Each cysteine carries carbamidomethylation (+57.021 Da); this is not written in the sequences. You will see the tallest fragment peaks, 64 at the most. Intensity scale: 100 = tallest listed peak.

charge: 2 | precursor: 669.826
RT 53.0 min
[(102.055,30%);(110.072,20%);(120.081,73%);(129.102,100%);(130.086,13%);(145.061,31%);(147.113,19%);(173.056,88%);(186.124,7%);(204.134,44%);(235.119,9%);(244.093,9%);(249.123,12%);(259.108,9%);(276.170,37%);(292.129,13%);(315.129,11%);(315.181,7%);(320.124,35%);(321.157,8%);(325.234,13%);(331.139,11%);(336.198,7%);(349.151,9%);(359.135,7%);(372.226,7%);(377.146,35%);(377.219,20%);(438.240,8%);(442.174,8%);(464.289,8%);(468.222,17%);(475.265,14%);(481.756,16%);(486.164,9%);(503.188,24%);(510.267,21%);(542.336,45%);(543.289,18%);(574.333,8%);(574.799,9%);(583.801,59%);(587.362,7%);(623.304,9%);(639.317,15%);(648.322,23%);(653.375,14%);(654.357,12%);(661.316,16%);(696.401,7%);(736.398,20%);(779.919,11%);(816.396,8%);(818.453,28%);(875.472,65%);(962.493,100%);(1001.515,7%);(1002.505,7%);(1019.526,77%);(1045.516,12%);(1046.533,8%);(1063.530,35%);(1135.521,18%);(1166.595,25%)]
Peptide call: [Carbamyl]-EFGSGFPVRDGK
Assignment confidence: confident, 99%
PTMs: carbamylation on the N-terminus
Formula: C59H87N17O19
Calculated mass: 1337.6364 Da
Matched intensity: 64%
From protein: Lysine-specific demethylase 5B (KDM5B, Q9UGL1)
Organism: Homo sapiens
Order not shown by the fragments: R9-D10
Fragment ions: y1 (147.113), y2 (204.134), y4 (475.265), y5 (574.333), y6²⁺ (336.198), y7 (818.453), y8 (875.472), y8²⁺ (438.240), y9²⁺ (481.756), y10 (1019.526), y10²⁺ (510.267), y11 (1166.595), y11²⁺ (583.801), b1 (173.056), b2 (320.124), b3 (377.146), b10 (1135.521), y1-H2O (129.102), y1-NH3 (130.086), y2-H2O (186.124), y6-H2O (653.375), y6-NH3 (654.357), y10-H2O (1001.515), y10-NH3 (1002.505), y11-H2O²⁺ (574.799), b3-H2O (359.135), b5-H2O (503.188), a1 (145.061), a2 (292.129), a3 (349.151), parent-NH3²⁺ (661.316), immonium E (102.055), immonium F (120.081)

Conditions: Sample origin: Homo sapiens. Experimental condition: strain: U2OS; treatment: hydroxyurea; time: 24 h; extract: His10-SUMO-2 conjugate purification (denaturing). The digesting enzyme was trypsin. Dissociation method: HCD.